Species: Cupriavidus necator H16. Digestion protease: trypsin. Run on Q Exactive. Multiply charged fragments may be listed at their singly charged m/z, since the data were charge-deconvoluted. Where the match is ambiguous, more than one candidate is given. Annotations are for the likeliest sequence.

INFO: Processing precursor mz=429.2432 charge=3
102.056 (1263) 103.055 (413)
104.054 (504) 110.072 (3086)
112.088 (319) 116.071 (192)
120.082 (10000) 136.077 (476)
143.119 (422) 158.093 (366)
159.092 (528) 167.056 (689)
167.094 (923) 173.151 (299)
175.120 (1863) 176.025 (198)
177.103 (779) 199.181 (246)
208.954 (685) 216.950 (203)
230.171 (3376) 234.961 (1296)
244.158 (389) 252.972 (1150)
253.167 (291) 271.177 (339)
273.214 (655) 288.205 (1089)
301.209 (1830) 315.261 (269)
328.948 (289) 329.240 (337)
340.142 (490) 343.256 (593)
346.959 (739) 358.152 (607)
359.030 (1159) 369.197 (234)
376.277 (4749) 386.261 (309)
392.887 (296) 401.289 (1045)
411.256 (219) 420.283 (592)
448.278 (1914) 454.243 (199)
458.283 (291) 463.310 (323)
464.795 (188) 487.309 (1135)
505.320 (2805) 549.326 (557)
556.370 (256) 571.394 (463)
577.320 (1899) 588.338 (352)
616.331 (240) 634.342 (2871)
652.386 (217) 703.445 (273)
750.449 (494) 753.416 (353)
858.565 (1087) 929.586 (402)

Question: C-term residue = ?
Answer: Lysine (K)

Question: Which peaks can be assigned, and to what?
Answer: imm(E) (102.056); imm(F) (120.082); cleaved tag (230.171); y2-H2O 2+ (244.158); y2 2+ (253.167); a1 (273.214); b1 (301.209); y1 (376.277); a2 (420.283); b2 (448.278); y2-H2O (487.309); y2 (505.320); a3 (549.326); b3 (577.320); b4-H2O (616.331); b4 (634.342); y3 (652.386)

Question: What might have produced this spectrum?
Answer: (+229.16)-AFEGFEK(+229.16)
Est. probability: 99%
Other possibilities: none

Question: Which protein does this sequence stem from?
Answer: Phasin (PHA-granule associated protein) (phaP4, Q0JZM1), residues 27 to 33.

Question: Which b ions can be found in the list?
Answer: b1, b2, b3 and b4.

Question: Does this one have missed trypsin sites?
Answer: There are none.